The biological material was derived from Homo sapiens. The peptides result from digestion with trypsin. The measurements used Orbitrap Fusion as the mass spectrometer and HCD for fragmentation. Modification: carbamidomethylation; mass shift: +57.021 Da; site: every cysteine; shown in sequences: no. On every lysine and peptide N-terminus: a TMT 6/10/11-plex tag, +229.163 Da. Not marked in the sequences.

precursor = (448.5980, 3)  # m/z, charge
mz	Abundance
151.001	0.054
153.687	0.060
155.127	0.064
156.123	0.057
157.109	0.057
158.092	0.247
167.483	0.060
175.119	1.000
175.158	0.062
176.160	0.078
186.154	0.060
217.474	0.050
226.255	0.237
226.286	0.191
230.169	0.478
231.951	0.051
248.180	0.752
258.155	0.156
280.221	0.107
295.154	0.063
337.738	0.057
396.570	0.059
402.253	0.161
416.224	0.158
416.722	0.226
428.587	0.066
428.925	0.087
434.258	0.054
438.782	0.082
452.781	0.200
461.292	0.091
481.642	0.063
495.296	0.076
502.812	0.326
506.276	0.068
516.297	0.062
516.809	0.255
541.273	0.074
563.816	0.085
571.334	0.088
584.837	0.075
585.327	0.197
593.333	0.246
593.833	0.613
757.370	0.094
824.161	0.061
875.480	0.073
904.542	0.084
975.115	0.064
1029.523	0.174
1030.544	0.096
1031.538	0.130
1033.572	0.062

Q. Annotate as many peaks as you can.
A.
175.119,y1
757.370,y6
337.738,b2++
402.253,b3++
904.542,b4
452.781,b4++
516.809,b5++
585.327,b6++
157.109,y1-H2O
158.092,y1-NH3
295.154,y2-NH3
230.169,cleaved tag

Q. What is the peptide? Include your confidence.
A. KSETQHR (prob. 0.98)

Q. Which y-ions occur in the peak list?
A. y1 and y6.

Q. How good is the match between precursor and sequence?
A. Theory gives m/z 448.5980; the error is then -0.1 ppm.

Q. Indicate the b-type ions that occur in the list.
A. b2, b3, b4, b5 and b6.